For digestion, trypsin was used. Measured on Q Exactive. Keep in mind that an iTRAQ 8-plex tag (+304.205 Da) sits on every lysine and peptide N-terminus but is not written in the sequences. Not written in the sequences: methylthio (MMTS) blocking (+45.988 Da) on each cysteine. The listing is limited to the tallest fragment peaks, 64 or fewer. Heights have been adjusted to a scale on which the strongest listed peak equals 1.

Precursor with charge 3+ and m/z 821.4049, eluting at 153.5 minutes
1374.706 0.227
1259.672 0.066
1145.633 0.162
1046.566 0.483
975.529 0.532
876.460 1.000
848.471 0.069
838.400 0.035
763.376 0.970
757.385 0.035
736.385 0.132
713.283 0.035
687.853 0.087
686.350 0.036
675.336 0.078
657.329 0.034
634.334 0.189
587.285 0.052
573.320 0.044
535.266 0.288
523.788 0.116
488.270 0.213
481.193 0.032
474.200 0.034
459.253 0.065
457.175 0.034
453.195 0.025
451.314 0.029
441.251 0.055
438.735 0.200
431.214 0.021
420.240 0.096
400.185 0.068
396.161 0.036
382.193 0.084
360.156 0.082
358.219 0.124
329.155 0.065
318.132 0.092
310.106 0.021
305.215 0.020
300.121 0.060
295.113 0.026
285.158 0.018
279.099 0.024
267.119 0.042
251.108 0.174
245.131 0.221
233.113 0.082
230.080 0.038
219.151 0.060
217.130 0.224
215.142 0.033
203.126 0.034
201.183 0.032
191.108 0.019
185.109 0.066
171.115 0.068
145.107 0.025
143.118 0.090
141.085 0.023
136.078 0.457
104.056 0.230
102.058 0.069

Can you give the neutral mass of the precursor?
2461.193 Da = 3 × (m/z − 1.00728).

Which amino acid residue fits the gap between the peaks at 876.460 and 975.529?
The gap amounts to 99.069; the matching residue is valine (V) at residue mass 99.068.

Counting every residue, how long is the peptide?
19 residues in total.

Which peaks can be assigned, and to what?
876.460 b(5), 763.376 b(4), 975.529 b(6), 1046.566 b(7), 535.266 b(2), 1374.706 b(10), 634.334 b(3), 251.108 y(2), 1145.633 b(8), 420.240 b(1), 360.156 int(DPF), 675.336 int(PFITTD), 848.471 a(5), 400.185 int(AVND), 1259.672 b(9), 396.161 y(3)-H2O, 713.283 y(6)-H2O, 474.200 int(NDPF), 481.193 int(TTDY), 295.113 int(YM), 279.099 int(DY), 431.214 int(ITTD), 305.215 whole tag

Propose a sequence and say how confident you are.
DDVELVAVNDPFITTDYMT
Est. probability: 99%

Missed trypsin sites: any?
No missed sites.

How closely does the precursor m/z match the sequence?
The deviation from the calculated m/z of 821.4032 is +2.1 ppm.

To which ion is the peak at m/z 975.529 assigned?
Peak m/z 975.529 -> b(6): the first 6 residues (DDVELV), charge 1+.